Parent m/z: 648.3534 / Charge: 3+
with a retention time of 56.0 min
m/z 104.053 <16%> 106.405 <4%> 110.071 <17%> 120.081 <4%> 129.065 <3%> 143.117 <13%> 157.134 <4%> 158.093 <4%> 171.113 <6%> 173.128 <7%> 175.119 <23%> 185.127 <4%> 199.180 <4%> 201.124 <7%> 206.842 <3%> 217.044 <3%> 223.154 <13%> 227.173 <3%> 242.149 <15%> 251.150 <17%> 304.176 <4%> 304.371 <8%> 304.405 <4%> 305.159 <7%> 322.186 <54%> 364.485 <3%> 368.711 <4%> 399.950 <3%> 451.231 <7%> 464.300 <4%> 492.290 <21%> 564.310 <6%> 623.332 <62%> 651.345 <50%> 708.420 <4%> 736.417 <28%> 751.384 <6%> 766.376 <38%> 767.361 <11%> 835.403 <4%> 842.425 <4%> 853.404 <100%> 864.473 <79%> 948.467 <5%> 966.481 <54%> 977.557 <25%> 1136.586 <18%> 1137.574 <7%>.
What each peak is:
* 175.119 = y1 +R
* 451.231 = y3 +EF
* 564.310 = y4 +L
* 651.345 = y5 +S
* 766.376 = y6 +D
* 853.404 = y7 +S
* 966.481 = y8 +L
* 1136.586 = y10 +GL
* 251.150 = b2 +HI
* 322.186 = b3 +A
* 492.290 = b5 +GL
* 623.332 = b6 +M
* 736.417 = b7 +L
* 368.711 = b7++
* 864.473 = b9 +AG
* 977.557 = b10 +L
* 158.093 = y1-NH3
* 305.159 = y2-NH3
* 948.467 = y8-H2O
* 304.176 = b3-H2O
* 223.154 = a2
* 464.300 = a5
* 708.420 = a7
* 129.065 = int(AG)
* 143.117 = int(GL-CO)
* 157.134 = int(IA-CO)
* 171.113 = int(GL)
* 173.128 = int(LS-CO)
* 185.127 = int(IA)
* 199.180 = int(LL-CO)
* 201.124 = int(LS)
* 227.173 = int(LL)
* 242.149 = int(IAG)
* 104.053 = imm(M)
* 110.071 = imm(H)
* 120.081 = imm(F)
Proposed peptide: HIAGLMLAGLLSDSLEFR (0.99)
Molecular formula: C87H143N23O25S
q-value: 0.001
Precursor neutral mass: 1942.038 Da
Order taken from the database: H1-I2, G4-L5, E16-F17

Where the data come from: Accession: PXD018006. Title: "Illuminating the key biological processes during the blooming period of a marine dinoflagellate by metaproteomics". Source organism: Prorocentrum donghaiense. Sample details: material: cells (field phytoplankton); setting: coastal sea, dinoflagellate bloom area; extract: tryptic peptides, high-pH reversed-phase fraction. Protease used: trypsin. MS instrument: Q Exactive HF | fragmentation: HCD.